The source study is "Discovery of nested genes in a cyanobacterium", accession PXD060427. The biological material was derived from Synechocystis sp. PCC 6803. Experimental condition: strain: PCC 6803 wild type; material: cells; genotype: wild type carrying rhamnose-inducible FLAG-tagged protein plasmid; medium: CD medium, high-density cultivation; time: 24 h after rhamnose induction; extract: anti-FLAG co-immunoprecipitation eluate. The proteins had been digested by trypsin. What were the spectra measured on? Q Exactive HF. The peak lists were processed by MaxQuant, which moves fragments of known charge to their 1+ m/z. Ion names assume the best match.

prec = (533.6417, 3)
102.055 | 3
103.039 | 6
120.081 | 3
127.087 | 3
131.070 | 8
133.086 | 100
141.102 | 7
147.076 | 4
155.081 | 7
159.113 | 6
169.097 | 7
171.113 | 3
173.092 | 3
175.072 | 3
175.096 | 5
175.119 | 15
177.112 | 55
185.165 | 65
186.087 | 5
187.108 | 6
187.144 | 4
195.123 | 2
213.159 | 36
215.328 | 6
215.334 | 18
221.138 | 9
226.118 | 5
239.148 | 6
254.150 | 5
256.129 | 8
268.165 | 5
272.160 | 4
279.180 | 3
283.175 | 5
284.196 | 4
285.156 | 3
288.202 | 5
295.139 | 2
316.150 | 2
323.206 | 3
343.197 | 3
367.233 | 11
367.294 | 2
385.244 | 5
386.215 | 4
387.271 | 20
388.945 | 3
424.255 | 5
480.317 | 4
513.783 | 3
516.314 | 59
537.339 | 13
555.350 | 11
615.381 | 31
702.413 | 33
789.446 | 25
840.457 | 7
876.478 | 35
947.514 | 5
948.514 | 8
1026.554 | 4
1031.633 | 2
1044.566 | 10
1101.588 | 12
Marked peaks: y1 +R = 175.119, y2 +I = 288.202, y3 +V = 387.271, y4 +E = 516.314, y5 +V = 615.381, y6 +S = 702.413, y7 +S = 789.446, y8 +S = 876.478, y9 +A = 947.514, y10 +P = 1044.566, y11 +G = 1101.588, b2 +IV = 213.159, b3 +A = 284.196, b4 +T = 385.244, b6 +IG = 555.350, y6-17^2 = 343.197, y10-18 = 1026.554, y10-18^2 = 513.783, b4-18 = 367.233, b5-18 = 480.317, b6-18 = 537.339, a2 = 185.165, int GP-28 = 127.087, int PA-28 = 141.102, int SS-28 = 147.076, int GP = 155.081, int SV-28 = 159.113, int PA = 169.097, int VA = 171.113, int AT = 173.092, int SS = 175.072, int SV = 187.108, int GPA = 226.118, int VAT-18 = 254.150, int PAS = 256.129, int IGP = 268.165, int VAT = 272.160, int SVE = 316.150, immonium E = 102.055
Peptide matches:
#1 IVATIGPASSSVEVIR [99%]
Share of listed intensity explained: 64%
Bonds covered: 14 of 15
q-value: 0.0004
Precursor neutral mass: 1597.903 Da